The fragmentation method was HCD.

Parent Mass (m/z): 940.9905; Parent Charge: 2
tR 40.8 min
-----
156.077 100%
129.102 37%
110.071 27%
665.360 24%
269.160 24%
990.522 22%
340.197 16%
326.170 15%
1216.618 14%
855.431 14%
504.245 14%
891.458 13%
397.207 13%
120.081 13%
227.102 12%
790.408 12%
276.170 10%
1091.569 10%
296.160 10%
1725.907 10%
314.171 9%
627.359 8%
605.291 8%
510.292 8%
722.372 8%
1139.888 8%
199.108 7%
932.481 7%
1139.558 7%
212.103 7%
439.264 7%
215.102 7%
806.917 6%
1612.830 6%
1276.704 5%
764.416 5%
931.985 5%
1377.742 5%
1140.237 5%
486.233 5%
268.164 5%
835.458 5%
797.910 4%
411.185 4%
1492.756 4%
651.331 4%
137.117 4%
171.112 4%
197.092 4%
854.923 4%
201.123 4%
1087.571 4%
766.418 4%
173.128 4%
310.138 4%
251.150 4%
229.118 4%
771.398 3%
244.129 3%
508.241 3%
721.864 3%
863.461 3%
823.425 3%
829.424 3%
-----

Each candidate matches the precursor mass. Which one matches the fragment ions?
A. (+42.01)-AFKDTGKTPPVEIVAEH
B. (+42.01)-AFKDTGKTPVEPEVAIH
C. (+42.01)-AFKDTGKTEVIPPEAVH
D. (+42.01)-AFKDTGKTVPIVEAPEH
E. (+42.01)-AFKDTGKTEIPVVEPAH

The answer is (+42.01)-AFKDTGKTPVEPEVAIH, option B. Ion matches (b and y): 12 for A, 22 for B, 13 for C, 13 for D and 13 for E.

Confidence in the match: 99%
Peak identities:
y(1): 156.077
imm(H): 110.071
y(6): 665.360
y(2): 269.160
y(9): 990.522
y(3): 340.197
PVE internal: 326.170
b(11): 1216.618
b(4): 504.245
b(8): 891.458
PEVA internal: 397.207
imm(F): 120.081
EP internal: 227.102
b(7): 790.408
FK internal: 276.170
y(10): 1091.569
b(16): 1725.907
b(5): 605.291
PEVAI internal: 510.292
TP internal: 199.108
parent-NH3^2: 932.481
y(4): 439.264
b(15)^2: 806.917
b(15): 1612.830
y(12): 1276.704
parent-H2O^2: 931.985
y(13): 1377.742
b(4)-H2O: 486.233
b(15)-H2O^2: 797.910
y(14): 1492.756
PVEPEV internal: 651.331
VA internal: 171.112
VE-CO internal: 201.123
b(10): 1087.571
y(2)-H2O: 251.150
VE internal: 229.118
b(14)^2: 771.398
KD internal: 244.129
b(13)^2: 721.864
b(16)^2: 863.461